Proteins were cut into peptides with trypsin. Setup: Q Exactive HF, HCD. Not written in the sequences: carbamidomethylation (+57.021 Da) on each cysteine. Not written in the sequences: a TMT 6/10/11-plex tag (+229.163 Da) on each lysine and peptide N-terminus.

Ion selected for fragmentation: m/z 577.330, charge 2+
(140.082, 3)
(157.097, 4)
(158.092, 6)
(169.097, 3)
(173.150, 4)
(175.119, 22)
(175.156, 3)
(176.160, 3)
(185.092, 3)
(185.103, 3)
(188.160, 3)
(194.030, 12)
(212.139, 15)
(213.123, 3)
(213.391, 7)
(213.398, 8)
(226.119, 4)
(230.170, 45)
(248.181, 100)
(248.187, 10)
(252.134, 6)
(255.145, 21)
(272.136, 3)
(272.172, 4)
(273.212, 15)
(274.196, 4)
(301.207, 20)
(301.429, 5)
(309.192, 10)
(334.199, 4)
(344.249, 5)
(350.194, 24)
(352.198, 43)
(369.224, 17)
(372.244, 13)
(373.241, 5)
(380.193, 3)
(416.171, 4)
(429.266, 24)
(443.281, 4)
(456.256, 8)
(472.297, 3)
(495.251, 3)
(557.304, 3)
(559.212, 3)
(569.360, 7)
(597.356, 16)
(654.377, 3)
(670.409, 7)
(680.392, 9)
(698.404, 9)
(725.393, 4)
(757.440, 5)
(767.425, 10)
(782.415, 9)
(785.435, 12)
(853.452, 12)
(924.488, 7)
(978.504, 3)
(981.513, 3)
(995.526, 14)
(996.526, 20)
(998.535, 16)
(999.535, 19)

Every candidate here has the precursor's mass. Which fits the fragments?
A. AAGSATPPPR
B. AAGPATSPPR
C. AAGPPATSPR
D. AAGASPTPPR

The answer is B.

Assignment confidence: secure, 99%
What each peak is: 157.097 -> int SP-CO | 158.092 -> y1-NH3 | 169.097 -> int PA | 175.119 -> y1 | 185.092 -> int SP | 226.119 -> int AGP | 230.170 -> tag ion | 255.145 -> y2-NH3 | 272.172 -> y2 | 273.212 -> a1 | 301.207 -> b1 | 344.249 -> a2 | 352.198 -> y3-NH3 | 369.224 -> y3 | 372.244 -> b2 | 429.266 -> b3 | 456.256 -> y4 | 557.304 -> y5 | 569.360 -> a5 | 597.356 -> b5 | 670.409 -> a6 | 680.392 -> b6-H2O | 698.404 -> b6 | 725.393 -> y7 | 757.440 -> a7 | 767.425 -> b7-H2O | 782.415 -> y8 | 785.435 -> b7 | 853.452 -> y9